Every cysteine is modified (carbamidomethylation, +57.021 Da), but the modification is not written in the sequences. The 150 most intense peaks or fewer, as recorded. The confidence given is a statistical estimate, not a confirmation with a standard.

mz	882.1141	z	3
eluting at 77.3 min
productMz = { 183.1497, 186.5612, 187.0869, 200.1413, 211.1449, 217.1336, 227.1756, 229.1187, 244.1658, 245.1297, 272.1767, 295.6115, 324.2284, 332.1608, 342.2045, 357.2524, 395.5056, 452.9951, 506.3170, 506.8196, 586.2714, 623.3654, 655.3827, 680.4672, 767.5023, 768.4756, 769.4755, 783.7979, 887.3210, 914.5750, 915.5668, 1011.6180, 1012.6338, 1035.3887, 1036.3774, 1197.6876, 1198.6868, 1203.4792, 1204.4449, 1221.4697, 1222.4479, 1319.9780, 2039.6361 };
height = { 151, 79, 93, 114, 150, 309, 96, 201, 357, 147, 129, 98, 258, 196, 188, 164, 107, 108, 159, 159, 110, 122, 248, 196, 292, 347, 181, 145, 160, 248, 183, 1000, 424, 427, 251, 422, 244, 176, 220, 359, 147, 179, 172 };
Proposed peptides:
* AGECVTDNGMWLIDAPFSPLLLPK (90%)
Modified residues: only the fixed ones | Chemical formula: C120H186N28O35S2 | Error: +4.8 ppm | Intensity explained: 67% | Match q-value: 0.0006 | Organism: Gibberella zeae | Measured neutral mass: 2643.320 Da | Residues the ladder does not order: A1-M10, D14-A15, P19-L21, P23-K24
What each peak is: [(244.1658, "y(2)"), (357.2524, "y(3)"), (680.4672, "y(6)"), (767.5023, "y(7)"), (914.5750, "y(8)"), (1011.6180, "y(9)"), (506.3170, "y(9)²⁺"), (1197.6876, "y(11)"), (1035.3887, "b(10)"), (1221.4697, "b(11)"), (887.3210, "b(9)-NH3"), (1204.4449, "b(11)-NH3"), (183.1497, "int PL-CO"), (211.1449, "int PL"), (217.1336, "int PF-CO"), (227.1756, "int LI"), (229.1187, "int ID"), (245.1297, "int PF"), (324.2284, "int PLL"), (332.1608, "int PFS"), (342.2045, "int LID"), (655.3827, "int PFSPLL"), (506.8196, "y(9)²⁺ isotope"), (1198.6868, "y(11) isotope")]

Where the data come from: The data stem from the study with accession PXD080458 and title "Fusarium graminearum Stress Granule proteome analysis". The sample was obtained from Fusarium graminearum. Sample conditions: extract: stress granule-enriched fraction. Digestion was done with trypsin. Recorded on Q Exactive.